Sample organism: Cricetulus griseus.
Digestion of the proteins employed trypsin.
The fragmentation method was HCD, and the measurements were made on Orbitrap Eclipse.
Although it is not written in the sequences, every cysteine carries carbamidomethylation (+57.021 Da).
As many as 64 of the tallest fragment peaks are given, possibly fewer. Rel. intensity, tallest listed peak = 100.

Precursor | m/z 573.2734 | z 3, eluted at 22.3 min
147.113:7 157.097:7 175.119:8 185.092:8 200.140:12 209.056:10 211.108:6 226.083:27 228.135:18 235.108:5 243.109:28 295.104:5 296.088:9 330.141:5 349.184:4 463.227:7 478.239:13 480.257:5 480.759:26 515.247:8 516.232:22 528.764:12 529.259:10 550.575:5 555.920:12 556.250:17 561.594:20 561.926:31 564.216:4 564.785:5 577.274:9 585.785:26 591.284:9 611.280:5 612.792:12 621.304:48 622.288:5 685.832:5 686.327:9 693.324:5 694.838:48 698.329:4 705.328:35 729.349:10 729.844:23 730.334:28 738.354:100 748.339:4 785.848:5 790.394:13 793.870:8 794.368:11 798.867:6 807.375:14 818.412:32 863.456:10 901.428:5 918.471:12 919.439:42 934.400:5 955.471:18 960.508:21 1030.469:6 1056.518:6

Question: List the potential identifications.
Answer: NQSFANTHLNQNSSR
Match confidence: 99%

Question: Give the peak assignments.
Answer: {"y(1)+ +R": 175.119, "y(3)+ +SS": 349.184, "y(4)+ +N": 463.227, "y(5)+ +Q": 591.284, "y(6)+ +N": 705.328, "y(7)+ +L": 818.412, "y(8)+ +H": 955.471, "y(8)++": 478.239, "y(9)+ +T": 1056.518, "y(9)++": 528.764, "y(10)++ +N": 585.785, "y(11)++ +A": 621.304, "y(12)++ +F": 694.838, "y(13)++ +S": 738.354, "b(2)+ +NQ": 243.109, "b(3)+ +S": 330.141, "y(10)-NH3++": 577.274, "y(11)-NH3++": 612.792, "y(12)-H2O++": 685.832, "y(12)-NH3++": 686.327, "y(13)-H2O++": 729.349, "y(13)-NH3++": 729.844, "y(14)-NH3++": 793.870, "b(2)-NH3+": 226.083, "int(LN-CO)": 200.140, "int(LN)": 228.135, "int(SF)": 235.108, "y(14)-NH3++ M+1": 794.368}

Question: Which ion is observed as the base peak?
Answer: The peak at m/z 738.354 belongs to y(13)++, i.e. the last 13 residues (SFANTHLNQNSSR), charge 2+.

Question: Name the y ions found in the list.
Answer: y1, y3, y4, y5, y6, y7, y8, y9, y10, y11, y12 and y13.

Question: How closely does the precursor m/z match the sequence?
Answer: theoretical_mz=573.2715; error=+3.2 ppm.

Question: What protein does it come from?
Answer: Kinesin-like protein (Kif20a, A0A8C2LR41), residues 363 to 377; number of other genes with the same peptide: 1.